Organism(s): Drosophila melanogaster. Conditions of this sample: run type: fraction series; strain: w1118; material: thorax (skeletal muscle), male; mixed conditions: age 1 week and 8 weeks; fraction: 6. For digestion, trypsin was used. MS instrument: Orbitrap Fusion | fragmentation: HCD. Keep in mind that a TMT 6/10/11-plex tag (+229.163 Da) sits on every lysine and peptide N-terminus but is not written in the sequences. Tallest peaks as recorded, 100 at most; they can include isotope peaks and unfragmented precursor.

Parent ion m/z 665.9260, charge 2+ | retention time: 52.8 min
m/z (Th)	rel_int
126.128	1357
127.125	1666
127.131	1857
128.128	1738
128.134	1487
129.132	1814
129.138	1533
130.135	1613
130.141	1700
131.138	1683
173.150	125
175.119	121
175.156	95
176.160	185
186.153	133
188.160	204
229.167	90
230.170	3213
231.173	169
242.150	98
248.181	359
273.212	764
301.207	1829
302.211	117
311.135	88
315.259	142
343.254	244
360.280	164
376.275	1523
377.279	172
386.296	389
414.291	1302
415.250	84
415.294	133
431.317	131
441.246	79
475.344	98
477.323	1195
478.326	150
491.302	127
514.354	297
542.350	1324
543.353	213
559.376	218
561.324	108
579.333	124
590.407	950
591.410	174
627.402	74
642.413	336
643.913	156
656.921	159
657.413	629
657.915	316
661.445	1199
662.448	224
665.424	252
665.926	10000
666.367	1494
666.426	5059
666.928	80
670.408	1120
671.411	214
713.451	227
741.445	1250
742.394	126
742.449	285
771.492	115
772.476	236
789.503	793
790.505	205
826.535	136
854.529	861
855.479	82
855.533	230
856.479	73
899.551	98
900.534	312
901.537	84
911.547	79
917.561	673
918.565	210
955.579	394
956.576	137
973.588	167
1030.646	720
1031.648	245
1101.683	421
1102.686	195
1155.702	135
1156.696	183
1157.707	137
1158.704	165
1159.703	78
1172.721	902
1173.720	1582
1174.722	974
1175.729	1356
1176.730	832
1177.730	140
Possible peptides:
1. ALQQALTK (99%)
Calculated monoisotopic mass: 1329.8386 Da; Matched intensity: 82%; Bond coverage: 7 of 7; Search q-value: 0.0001
Assignments:
376.275: y1
477.323: y2
590.407: y3
661.445: y4
789.503: y5
917.561: y6
1030.646: y7
301.207: b1
414.291: b2
542.350: b3
670.408: b4
741.445: b5
854.529: b6
955.579: b7
771.492: y5-H2O
772.476: y5-NH3
899.551: y6-H2O
900.534: y6-NH3
273.212: a1
386.296: a2
514.354: a3
642.413: a4
713.451: a5
826.535: a6
656.921: precursor-H2O++
657.413: precursor-NH3++
665.926: precursor++
242.150: int. LQ
441.246: int. LQQA
230.170: cleaved tag
126.128: tag reporter
127.125: tag reporter
127.131: tag reporter
128.128: tag reporter
128.134: tag reporter
129.132: tag reporter
129.138: tag reporter
130.135: tag reporter
130.141: tag reporter
131.138: tag reporter
231.173: cleaved tag isotope
302.211: b1 isotope
377.279: y1 isotope
415.294: b2 isotope
478.326: y2 isotope
543.353: b3 isotope
591.410: y3 isotope
657.915: precursor-NH3++ isotope
662.448: y4 isotope
666.426: precursor++ isotope
666.928: precursor++ 2nd isotope
671.411: b4 isotope
742.449: b5 isotope
790.505: y5 isotope
855.533: b6 isotope
901.537: y6-NH3 isotope
918.565: y6 isotope
956.576: b7 isotope
1031.648: y7 isotope